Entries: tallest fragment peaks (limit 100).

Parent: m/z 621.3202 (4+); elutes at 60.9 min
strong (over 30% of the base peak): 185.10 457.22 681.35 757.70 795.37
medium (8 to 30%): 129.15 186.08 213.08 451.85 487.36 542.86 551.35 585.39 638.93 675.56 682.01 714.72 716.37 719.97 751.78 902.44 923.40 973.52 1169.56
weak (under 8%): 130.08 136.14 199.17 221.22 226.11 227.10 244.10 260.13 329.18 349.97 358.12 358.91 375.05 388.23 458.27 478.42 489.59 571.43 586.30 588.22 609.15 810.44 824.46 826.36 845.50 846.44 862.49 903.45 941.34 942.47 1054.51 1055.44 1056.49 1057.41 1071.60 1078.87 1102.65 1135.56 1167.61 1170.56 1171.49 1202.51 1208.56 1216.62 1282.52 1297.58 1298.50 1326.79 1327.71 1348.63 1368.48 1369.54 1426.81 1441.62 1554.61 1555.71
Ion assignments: 457.22 (y(4)); 585.39 (y(5)); 716.37 (y(6)); 845.50 (y(7)); 902.44 (y(8)); 451.85 (y(8)^2); 973.52 (y(9)); 487.36 (y(9)^2); 551.35 (y(10)^2); 1216.62 (y(11)); 681.35 (y(17)^3); 1078.87 (y(18)^2); 719.97 (y(18)^3); 757.70 (y(19)^3); 795.37 (y(20)^3); 213.08 (b(2)); 129.15 (y(1)-H2O); 810.44 (b(14)-H2O^2); 185.10 (a(2)); 136.14 (Y immonium); 458.27 (y(4) 13C); 586.30 (y(5) 13C); 846.44 (y(7) 13C); 903.45 (y(8) 13C)
Sequence: VLIDVREYFMDQAGEMKPGRK
Assignment confidence: confident
Chemical formula: C109H176N30O32S2 | Calculated monoisotopic mass: 2481.2508 Da | Mass error: +0.3 ppm | Share of listed intensity explained: 64% | Bonds covered: 12 of 20 | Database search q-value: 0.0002 | Precursor neutral mass: 2481.252 Da | Order taken from the database: V5-M10, P18-K21

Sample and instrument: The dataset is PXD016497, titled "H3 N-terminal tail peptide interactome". The origin of the sample is Xenopus laevis. Sample details: material: egg extract; extract: biotinylated H3.3 N-terminal tail peptide pull-down, streptavidin beads. Peptides were generated by digestion with trypsin. The measurements used Orbitrap Fusion as the mass spectrometer and HCD for fragmentation. MS2 resolution: low (0.5 m/z tolerance).